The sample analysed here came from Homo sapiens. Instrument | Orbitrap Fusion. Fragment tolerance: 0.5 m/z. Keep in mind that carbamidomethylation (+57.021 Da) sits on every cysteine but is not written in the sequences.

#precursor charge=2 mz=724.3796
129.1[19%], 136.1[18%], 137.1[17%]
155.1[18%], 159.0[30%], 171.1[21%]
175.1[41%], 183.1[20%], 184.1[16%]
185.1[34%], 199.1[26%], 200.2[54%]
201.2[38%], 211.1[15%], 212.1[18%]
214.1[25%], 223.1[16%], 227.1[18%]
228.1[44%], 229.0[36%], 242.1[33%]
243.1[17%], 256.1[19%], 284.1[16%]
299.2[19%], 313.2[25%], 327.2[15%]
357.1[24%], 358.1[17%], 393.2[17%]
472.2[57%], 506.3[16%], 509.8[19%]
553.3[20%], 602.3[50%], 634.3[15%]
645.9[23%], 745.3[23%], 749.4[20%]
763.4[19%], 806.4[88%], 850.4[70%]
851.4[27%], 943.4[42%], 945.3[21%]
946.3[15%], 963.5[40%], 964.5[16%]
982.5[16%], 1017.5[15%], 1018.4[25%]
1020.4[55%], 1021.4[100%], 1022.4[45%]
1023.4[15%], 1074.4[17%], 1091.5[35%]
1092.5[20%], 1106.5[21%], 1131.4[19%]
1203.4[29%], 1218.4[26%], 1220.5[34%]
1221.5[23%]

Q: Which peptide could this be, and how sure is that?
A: NLEQISEQIHAR[Label:13C(6)15N(4)]
Chance of being right: 0.99
Other possibilities: none

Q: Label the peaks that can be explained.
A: y1 +R[Label:13C(6)15N(4)] at 185.1; y2 +A at 256.1; y3 +H at 393.2; y4 +I at 506.3; y5 +Q at 634.3; y6 +E at 763.4; y7 +S at 850.4; y8 +I at 963.5; y9 +Q at 1091.5; y10 +E at 1220.5; b2 +NL at 228.1; b3 +E at 357.1; y6-H2O at 745.3; b2-NH3 at 211.1; a2 at 200.2; y7 isotope at 851.4; y8 isotope at 964.5; y9 isotope at 1092.5; y10 isotope at 1221.5

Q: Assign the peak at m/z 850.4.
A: The peak at m/z 850.4 comes from y7, that is, the last 7 residues (SEQIHAR), charge 1+.

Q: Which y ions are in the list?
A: y1, y2, y3, y4, y5, y6, y7, y8, y9 and y10.

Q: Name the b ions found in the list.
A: b2 and b3.

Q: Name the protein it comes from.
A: SH3 domain-binding protein 5-like (SH3BP5L, Q7L8J4), residues 263 to 274.